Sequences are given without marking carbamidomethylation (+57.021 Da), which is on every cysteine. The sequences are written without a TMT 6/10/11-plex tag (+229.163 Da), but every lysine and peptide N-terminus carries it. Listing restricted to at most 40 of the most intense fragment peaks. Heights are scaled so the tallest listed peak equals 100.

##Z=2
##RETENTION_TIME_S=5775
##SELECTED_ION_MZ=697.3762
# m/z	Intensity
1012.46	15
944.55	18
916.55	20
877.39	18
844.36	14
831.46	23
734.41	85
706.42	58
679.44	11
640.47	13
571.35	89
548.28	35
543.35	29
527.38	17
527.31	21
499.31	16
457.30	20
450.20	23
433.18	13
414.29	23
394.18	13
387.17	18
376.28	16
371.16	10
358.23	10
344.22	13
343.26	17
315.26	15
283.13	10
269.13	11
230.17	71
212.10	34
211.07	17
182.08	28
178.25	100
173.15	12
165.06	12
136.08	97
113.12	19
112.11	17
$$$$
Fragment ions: {"182.08": "y1 +Y", "450.20": "y4 +PNG", "343.26": "b1 +L", "457.30": "b2 +N", "571.35": "b3 +N", "734.41": "b4 +Y", "831.46": "b5 +P", "944.55": "b6 +L", "433.18": "y4-NH3", "315.26": "a1", "543.35": "a3", "706.42": "a4", "916.55": "a6", "212.10": "PN internal", "269.13": "PNG internal", "136.08": "imm. Y", "230.17": "cleaved tag"}
Peptide: LNNYPLPNGY
Probability correct: 0.99
Error: +9.9 ppm
Bonds covered: 7 of 9
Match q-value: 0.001
Species: Desulfitobacterium hafniense
Peptide ends: one end was not made by the enzyme
Order taken from the database: P7-G9

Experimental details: Biological source: Desulfitobacterium hafniense DCB-2. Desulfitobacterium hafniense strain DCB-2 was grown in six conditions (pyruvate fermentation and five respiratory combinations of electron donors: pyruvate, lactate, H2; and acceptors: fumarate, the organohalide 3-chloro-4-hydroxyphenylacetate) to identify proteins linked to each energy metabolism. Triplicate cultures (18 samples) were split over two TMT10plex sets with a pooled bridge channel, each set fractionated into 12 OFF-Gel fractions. The sample: strain: DCB-2; material: cells; extract: OFF-Gel peptide fraction; fraction: 06. Proteins were proteolysed with trypsin. MS instrument: Orbitrap Fusion Lumos | fragmentation: HCD.